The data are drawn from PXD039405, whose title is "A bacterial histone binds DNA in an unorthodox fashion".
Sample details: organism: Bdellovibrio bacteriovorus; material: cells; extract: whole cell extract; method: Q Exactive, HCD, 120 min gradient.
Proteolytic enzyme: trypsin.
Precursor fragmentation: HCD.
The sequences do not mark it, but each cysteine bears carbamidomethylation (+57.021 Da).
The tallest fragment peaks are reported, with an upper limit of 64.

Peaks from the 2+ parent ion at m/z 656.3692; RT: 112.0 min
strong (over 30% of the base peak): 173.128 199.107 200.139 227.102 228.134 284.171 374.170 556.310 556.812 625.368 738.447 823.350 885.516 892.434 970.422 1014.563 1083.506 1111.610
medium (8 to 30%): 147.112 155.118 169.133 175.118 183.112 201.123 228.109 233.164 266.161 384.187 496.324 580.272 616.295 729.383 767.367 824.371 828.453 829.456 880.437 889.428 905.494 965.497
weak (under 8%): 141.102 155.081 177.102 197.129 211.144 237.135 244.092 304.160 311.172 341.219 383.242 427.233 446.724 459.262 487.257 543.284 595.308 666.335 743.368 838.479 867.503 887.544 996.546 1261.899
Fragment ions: 147.112 (y1); 173.128 (a2); 183.112 (b2-H2O); 201.123 (b2); 266.161 (y2-H2O); 284.171 (y2); 374.170 (int PEF); 383.242 (y3); 487.257 (int LPEF); 496.324 (y4); 556.310 (y9^2); 556.812 (y9^2 iso1); 616.295 (int PEFIE); 625.368 (y5); 729.383 (int PEFIEL); 738.447 (y6); 867.503 (y7-H2O); 885.516 (y7); 996.546 (y8-H2O); 1014.563 (y8); 1111.610 (y9)
Proposed peptide: SLPEFIELVHK
Confidence: secure, 99%
Could also be: n/a
PTMs: none
Cleavages seen: 9 of 10
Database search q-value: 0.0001
Protein: thymidine phosphorylase (B9G79_00445, A0A1Z3N3V4)
Residues: 137-147
Organism: Bdellovibrio bacteriovorus
Observed mass: 1310.724 Da
Residues whose order the peaks leave open: S1-L2